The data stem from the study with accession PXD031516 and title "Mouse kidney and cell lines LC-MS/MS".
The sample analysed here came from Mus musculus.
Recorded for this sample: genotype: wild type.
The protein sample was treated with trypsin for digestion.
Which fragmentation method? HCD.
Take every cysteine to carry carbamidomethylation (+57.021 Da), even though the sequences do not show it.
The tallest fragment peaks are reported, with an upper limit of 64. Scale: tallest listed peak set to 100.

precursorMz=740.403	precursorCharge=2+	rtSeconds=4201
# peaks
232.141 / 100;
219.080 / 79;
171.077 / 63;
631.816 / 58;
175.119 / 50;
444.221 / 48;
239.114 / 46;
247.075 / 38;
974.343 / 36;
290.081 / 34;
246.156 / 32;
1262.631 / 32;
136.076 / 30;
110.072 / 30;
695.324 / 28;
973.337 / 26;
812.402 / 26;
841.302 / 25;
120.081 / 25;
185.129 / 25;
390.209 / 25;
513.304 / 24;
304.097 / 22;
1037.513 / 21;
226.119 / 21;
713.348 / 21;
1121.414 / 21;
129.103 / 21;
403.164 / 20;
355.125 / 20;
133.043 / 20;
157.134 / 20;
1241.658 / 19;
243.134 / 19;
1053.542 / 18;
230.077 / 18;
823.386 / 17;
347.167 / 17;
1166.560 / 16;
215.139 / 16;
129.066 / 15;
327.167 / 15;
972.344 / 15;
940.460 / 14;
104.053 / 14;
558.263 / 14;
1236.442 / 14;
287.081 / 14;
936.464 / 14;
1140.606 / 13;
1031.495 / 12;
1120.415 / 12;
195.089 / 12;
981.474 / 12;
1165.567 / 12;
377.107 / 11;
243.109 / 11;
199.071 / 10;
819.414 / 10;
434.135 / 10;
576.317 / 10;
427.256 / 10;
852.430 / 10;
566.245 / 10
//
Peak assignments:
y1+: 175.119
y4+: 390.209
y8+: 812.402
y9+: 940.460
y10+: 1053.542
b2+: 185.129
b4+: 427.256
y11-NH3+: 1165.567
a2+: 157.134
imm H: 110.072
Putative peptide: ALLELQGHLDGASR (confidence 90%)
PTMs: none
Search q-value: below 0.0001
Protein: Rab11 family-interacting protein 5 (Rab11fip5, Q8R361)
Location: 320-333
Organism: Mus musculus